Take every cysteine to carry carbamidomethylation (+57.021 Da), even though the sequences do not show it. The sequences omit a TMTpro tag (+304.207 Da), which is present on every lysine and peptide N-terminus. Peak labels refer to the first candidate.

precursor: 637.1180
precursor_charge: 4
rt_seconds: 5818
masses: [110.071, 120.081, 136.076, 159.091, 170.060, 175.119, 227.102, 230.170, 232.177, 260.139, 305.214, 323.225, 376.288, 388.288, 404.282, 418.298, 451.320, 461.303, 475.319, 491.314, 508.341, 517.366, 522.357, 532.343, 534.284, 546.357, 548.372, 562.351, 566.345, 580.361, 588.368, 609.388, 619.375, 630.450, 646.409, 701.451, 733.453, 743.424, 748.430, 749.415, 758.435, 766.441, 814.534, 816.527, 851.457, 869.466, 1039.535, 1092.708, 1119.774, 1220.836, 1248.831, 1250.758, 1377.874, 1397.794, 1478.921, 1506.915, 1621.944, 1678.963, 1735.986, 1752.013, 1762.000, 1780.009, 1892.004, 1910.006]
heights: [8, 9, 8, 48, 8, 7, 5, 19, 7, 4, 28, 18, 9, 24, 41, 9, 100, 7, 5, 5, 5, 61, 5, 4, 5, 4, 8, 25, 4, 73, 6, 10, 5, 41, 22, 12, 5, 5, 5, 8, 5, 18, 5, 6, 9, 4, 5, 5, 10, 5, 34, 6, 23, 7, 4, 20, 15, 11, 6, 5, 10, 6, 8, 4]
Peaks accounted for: 159.091 is W immonium, 305.214 is tag ion, 376.288 is a1+, 404.282 is b1+, 451.320 is y1+, 517.366 is b2+, 562.351 is y2-H2O+, 580.361 is y2+, 630.450 is b3+, 748.430 is y3-H2O+, 749.415 is y3-NH3+, 766.441 is y3+, 816.527 is b4+, 1039.535 is y6+, 1220.836 is a5+, 1248.831 is b5+, 1377.874 is b6+, 1478.921 is a7+, 1506.915 is b7+, 1621.944 is b8+, 1678.963 is b9+, 1752.013 is a10+, 1762.000 is b10-H2O+, 1780.009 is b10+
Interpretation: VIIWKEEN[Deamidated]GTWEK
Certainty: very high
Mass error: +0.8 ppm; Explained intensity: 66%; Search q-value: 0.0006; Organism: Mus musculus; Observed mass: 2544.443 Da; Stretches of unproven order: none

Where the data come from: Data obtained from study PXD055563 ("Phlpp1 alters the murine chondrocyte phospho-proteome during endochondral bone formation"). Organism: Mus musculus. The sample: material: chondrocytes; extract: total protein (unenriched); fraction: 01. Digest: trypsin. Measurements were performed with Orbitrap Fusion Lumos as the instrument.